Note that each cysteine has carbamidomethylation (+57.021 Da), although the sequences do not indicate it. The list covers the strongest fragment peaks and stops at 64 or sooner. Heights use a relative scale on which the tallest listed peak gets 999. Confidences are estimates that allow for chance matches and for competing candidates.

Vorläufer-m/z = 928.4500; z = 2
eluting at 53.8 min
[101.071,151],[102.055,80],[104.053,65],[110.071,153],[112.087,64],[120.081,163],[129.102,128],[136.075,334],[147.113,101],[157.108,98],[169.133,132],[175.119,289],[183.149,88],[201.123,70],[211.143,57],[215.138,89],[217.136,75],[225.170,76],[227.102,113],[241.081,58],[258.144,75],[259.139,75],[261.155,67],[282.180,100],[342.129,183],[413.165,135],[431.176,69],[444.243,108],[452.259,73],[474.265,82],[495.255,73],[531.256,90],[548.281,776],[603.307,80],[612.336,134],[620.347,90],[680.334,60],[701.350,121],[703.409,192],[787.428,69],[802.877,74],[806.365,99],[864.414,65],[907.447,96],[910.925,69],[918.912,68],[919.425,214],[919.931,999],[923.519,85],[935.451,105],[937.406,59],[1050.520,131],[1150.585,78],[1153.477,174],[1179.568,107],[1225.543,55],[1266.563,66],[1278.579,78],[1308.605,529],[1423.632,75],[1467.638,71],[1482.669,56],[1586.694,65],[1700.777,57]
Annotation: precursor-NH3 2+ (919.931), b4 (548.281), y11 (1308.605), imm. Y (136.075), y1 (175.119), y6 (703.409), b9 (1153.477), y9 (1050.520), y10 (1179.568), b6 (806.365), y1-H2O (157.108), b4-NH3 (531.256), int. LT (215.138), imm. E (102.055), y12 (1423.632), y2-NH3 (259.139), b12 (1467.638), int. LS (201.123), b10 (1266.563), imm. M (104.053), y13 (1586.694), imm. R-NH3 (112.087), b7 (937.406)
Interpretation: RIYDEEMSELSNLTR 0.90
Molecular formula: C77H126N22O29S | Mass error: +3.9 ppm | Protein match: LON peptidase N-terminal domain and RING finger protein 2 (LONRF2, Q1L5Z9) | Species: Homo sapiens | Measured neutral mass: 1854.885 Da | Order not shown by the fragments: R1-I2, S8-E9, S11-N12, L13-T14

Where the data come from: The sample was obtained from Homo sapiens. The sample: strain: HEK293; material: cells; extract: total proteome; method: SILAC labelling; fraction: 05. enzyme=trypsin. MS/MS fragmentation: HCD.